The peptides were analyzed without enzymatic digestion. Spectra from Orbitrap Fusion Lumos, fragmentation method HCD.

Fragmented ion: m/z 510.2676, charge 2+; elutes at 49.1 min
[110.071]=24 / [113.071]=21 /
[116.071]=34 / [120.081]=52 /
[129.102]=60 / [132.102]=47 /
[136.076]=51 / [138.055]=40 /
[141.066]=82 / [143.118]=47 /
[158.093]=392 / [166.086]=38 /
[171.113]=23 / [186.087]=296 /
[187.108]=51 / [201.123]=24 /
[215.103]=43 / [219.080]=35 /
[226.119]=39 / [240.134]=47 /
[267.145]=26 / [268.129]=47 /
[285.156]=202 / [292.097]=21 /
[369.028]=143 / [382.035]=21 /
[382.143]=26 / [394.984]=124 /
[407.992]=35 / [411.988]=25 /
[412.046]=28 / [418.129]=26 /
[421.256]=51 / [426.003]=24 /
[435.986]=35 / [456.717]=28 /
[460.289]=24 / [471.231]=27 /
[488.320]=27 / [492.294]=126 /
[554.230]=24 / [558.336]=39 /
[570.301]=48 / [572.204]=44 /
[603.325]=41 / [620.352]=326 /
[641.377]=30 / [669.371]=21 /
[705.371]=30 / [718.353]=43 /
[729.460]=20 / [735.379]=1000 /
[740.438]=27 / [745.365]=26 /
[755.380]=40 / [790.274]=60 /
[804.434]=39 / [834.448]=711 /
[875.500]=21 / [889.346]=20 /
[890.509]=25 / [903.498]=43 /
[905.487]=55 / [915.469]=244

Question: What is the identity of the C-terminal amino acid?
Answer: Phenylalanine, symbol F.

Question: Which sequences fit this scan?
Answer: NAVDQARVF
Posterior probability: 0.99

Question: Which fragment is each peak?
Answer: 120.081 [immonium F]; 143.118 [int AV-28]; 158.093 [a2]; 166.086 [y1]; 171.113 [int AV]; 186.087 [b2]; 187.108 [int VD-28]; 215.103 [int VD]; 267.145 [b3-18]; 268.129 [b3-17]; 285.156 [b3]; 421.256 [y3]; 471.231 [int DQAR]; 492.294 [y4]; 603.325 [y5-17]; 620.352 [y5]; 718.353 [y6-17]; 735.379 [y6]; 755.380 [b7]; 834.448 [y7]; 905.487 [y8]

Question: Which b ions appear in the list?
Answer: b2, b3 and b7.

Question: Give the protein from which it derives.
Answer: Utrophin (UTRN, P46939), residues 2618 to 2626.